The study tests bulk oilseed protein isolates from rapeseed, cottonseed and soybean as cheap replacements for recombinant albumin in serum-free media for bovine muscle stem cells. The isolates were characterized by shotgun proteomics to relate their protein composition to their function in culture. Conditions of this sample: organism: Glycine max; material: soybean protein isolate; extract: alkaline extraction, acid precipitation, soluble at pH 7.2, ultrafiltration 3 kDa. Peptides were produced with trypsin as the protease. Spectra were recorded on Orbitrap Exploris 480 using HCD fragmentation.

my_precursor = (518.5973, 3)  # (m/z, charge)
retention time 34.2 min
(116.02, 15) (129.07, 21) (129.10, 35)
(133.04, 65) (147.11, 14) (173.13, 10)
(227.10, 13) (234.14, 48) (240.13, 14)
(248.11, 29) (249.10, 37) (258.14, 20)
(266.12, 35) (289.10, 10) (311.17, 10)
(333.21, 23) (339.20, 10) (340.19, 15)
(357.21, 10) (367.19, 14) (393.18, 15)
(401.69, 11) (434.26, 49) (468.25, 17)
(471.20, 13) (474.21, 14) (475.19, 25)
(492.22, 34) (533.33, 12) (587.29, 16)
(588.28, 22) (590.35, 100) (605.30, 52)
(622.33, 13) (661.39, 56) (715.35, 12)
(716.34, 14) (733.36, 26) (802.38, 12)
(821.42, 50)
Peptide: QHPELQC[Carbamidomethyl]AGVTVSK
Confidence in the match: confident
Mods: carbamidomethylation on C7; Theoretical neutral mass: 1552.7668 Da; Precursor error: +2.1 ppm; Bonds covered: 11 of 13; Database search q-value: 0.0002; Order not shown by the fragments: Q1-H2, P3-E4
What each peak is: 147.11: y1, 234.14: y2, 333.21: y3, 434.26: y4, 533.33: y5, 590.35: y6, 661.39: y7, 821.42: y8, 266.12: b2, 492.22: b4, 605.30: b5, 733.36: b6, 367.19: b6++, 129.10: y1-H2O, 248.11: b2-H2O, 249.10: b2-NH3, 474.21: b4-H2O, 475.19: b4-NH3, 587.29: b5-H2O, 588.28: b5-NH3, 715.35: b6-H2O, 716.34: b6-NH3, 129.07: internal-AG, 227.10: internal-PE, 240.13: internal-GVT-H2O, 258.14: internal-GVT, 289.10: internal-QC[Carbamidomethyl], 340.19: internal-PEL, 357.21: internal-GVTV, 468.25: internal-PELQ, 133.04: imm C(cam)